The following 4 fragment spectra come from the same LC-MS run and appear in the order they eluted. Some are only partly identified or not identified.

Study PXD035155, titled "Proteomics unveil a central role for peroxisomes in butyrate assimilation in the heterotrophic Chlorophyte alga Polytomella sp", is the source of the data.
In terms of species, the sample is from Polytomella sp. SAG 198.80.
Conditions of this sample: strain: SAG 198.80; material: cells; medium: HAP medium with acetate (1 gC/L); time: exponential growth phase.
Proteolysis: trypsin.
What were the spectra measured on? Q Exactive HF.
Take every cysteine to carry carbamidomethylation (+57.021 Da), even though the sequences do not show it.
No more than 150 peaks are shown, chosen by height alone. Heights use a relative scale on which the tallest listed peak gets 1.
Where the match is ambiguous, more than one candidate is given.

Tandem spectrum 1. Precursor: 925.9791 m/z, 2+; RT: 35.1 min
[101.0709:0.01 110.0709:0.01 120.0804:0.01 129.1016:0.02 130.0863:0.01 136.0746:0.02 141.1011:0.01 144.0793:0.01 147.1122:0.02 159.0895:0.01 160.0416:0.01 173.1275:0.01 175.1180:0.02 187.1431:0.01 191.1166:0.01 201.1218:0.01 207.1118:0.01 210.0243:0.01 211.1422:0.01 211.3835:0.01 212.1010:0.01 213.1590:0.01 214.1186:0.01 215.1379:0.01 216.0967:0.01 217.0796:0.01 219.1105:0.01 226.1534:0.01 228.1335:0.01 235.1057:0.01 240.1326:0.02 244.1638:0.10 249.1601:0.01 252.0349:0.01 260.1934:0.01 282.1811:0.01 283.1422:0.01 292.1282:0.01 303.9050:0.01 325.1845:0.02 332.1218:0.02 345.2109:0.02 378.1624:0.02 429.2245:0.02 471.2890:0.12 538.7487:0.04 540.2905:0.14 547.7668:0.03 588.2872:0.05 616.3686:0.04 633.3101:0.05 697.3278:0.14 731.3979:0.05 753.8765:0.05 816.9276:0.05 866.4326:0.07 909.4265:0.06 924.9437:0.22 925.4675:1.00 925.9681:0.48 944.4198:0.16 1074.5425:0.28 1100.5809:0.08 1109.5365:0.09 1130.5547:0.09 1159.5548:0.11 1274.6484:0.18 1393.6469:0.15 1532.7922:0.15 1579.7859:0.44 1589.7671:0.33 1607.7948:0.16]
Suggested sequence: FATGTVSIAHSVAELTPK with a sodium ion in place of a proton (+21.982 Da); the site is not settled
How sure: speculative, 35%
Peak annotations: 147.1122 y1, 244.1638 y2, 345.2109 y3, 1074.5425 y10, 1274.6484 y12, 816.9276 y16²⁺, 219.1105 b2, 1393.6469 b14, 697.3278 b14²⁺, 753.8765 b15²⁺, 1607.7948 b16, 129.1016 y1-H2O, 130.0863 y1-NH3, 226.1534 y2-H2O, 1589.7671 b16-H2O, 191.1166 a2, 173.1275 internal TV-CO, 187.1431 internal LT-CO, 201.1218 internal TV, 215.1379 internal LT, 110.0709 imm H, 120.0804 imm F

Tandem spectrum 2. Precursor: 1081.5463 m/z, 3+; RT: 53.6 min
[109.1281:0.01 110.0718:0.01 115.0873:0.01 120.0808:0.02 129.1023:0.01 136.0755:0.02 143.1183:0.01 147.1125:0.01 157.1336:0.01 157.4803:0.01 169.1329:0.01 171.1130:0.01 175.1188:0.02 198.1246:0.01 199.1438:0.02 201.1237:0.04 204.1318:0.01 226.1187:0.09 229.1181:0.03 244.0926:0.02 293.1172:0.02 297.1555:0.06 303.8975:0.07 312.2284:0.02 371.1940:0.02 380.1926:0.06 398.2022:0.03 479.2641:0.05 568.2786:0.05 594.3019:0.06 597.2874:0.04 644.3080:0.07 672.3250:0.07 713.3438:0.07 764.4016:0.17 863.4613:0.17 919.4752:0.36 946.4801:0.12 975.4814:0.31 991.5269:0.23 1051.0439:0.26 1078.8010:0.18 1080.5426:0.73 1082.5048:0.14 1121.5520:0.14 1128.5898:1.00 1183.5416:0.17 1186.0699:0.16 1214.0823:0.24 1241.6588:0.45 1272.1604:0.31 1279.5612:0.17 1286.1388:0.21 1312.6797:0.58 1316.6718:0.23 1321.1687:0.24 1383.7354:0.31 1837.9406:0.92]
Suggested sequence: DLFPQATVESTTN[+0.9840]PDLEAAIHQVAVAQGYR
How sure: good, 90%
Modified residues: deamidation on N13
Bond coverage: 14 of 29
Peak annotations: 175.1188 y1, 594.3019 y5, 764.4016 y7, 863.4613 y8, 991.5269 y9, 1128.5898 y10, 1241.6588 y11, 1312.6797 y12, 1383.7354 y13, 1837.9406 y17, 919.4752 y17²⁺, 1121.5520 y21²⁺, 1186.0699 y22²⁺, 1286.1388 y24²⁺, 229.1181 b2, 672.3250 b6, 201.1237 a2, 143.1183 internal VA-CO, 171.1130 internal VA, 198.1246 internal PQ-CO, 226.1187 internal PQ, 297.1555 internal PQA, 398.2022 internal PQAT, 597.2874 internal PDLEAA, 110.0718 imm H, 120.0808 imm F, 136.0755 imm Y

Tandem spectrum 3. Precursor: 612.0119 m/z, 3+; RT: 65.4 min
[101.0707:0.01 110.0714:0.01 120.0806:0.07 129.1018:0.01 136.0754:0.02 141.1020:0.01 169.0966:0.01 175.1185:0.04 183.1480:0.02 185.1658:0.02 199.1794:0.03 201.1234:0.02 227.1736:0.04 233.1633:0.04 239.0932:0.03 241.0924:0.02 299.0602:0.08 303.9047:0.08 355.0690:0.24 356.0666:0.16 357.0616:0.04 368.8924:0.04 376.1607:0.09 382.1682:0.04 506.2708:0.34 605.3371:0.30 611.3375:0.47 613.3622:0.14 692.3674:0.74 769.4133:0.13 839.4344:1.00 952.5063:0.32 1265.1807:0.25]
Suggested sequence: IISNGVQGILFSVLW[+31.9898]R
How sure: good, 90%
Modified residues: dioxidation on W15
Bond coverage: 7 of 15
Peak annotations: 175.1185 y1, 506.2708 y3, 605.3371 y4, 692.3674 y5, 839.4344 y6, 227.1736 b2, 769.4133 b8, 376.1607 y2-NH3, 199.1794 a2, 201.1234 internal IS, 101.0707 imm Q, 120.0806 imm F

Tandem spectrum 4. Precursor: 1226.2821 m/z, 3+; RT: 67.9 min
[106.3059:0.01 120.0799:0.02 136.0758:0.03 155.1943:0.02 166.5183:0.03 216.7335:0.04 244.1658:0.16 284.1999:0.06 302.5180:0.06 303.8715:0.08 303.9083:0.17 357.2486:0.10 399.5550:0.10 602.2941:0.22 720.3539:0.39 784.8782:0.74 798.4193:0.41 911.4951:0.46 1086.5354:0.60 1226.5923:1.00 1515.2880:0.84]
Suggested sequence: TPFGQAPVIELDN[+0.9840]GEMIAQTAAVEAYAATMGGLLPK isolated at M+1
How sure: speculative, 30%
Alternative assignments: TPFGQAPVIELDNGEMIAQTAAVEAYAATMGGLLPK isolated at M+2 (speculative, 30%)
The extra dalton could be deamidation or an isotope peak.
Peak annotations, taking the likeliest candidate: 244.1658 y2, 357.2486 y3, 602.2941 b6, 798.4193 b8, 911.4951 b9, 120.0799 imm F, 136.0758 imm Y